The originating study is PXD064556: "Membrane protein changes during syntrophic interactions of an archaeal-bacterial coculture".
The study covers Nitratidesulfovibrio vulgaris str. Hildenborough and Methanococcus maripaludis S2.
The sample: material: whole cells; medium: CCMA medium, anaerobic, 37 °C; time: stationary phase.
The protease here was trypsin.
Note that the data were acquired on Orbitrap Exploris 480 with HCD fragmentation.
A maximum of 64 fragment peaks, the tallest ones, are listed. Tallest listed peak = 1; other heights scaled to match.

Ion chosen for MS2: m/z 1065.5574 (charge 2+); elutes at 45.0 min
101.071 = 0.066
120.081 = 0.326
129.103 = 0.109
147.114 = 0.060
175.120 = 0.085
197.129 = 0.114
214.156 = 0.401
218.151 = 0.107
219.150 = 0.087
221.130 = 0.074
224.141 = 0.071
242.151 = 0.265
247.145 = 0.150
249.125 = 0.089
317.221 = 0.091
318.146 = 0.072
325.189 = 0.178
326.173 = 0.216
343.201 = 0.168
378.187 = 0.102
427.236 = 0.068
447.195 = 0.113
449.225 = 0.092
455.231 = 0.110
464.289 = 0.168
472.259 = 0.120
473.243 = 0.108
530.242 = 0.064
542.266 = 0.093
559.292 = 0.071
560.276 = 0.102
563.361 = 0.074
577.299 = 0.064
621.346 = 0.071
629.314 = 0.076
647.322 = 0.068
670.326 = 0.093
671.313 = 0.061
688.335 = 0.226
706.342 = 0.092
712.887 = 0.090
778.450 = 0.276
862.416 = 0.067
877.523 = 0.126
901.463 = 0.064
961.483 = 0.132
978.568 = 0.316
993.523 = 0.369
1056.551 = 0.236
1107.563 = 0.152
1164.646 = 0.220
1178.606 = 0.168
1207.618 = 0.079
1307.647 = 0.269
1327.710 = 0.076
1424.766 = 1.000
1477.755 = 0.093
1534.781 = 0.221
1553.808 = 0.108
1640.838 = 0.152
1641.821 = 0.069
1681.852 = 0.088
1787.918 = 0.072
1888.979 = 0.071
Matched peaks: 147.11: y1; 218.15: y2; 317.22: y3; 464.29: y4; 563.36: y5; 778.45: y7; 877.52: y8; 978.57: y9; 1164.65: y10; 1327.71: y11; 1424.77: y12; 712.89: y12 2+; 1553.81: y13; 1640.84: y14; 1787.92: y15; 242.15: b2; 343.20: b3; 577.30: b5; 706.34: b6; 129.10: y1-H2O; 224.14: b2-H2O; 325.19: b3-H2O; 326.17: b3-NH3; 472.26: b4-H2O; 473.24: b4-NH3; 559.29: b5-H2O; 560.28: b5-NH3; 688.34: b6-H2O; 101.07: a1; 214.16: a2; 1056.55: precursor-H2O 2+; 221.13: internal TF-CO; 249.13: internal TF; 647.32: internal PYWTV; 120.08: Imm-F
Best candidate: QITFSEPYWTVSQVFVAK
Confidence: 0.99
Modified residues: none
Protein match: Amino acid ABC transporter, periplasmic amino acid-binding protein (DVU_0386, Q72F29)
Position in protein: 102-119
Protein's organism: Nitratidesulfovibrio vulgaris
Observed mass: 2129.100 Da
Residues whose order the peaks leave open: Q1-I2, S12-Q13
Another precursor seems to contribute: FVMAFGGIEANPQFTTLMR, 2+, precursor 1065.54. Ions: 175.12: y1; 247.15: b2; 378.19: b3; 449.23: b4; 621.35: y5; 993.52: y8; 1107.56: y9; 1178.61: y10; 1307.65: y11; 1477.76: y13; 1534.78: y14; 1681.85: y15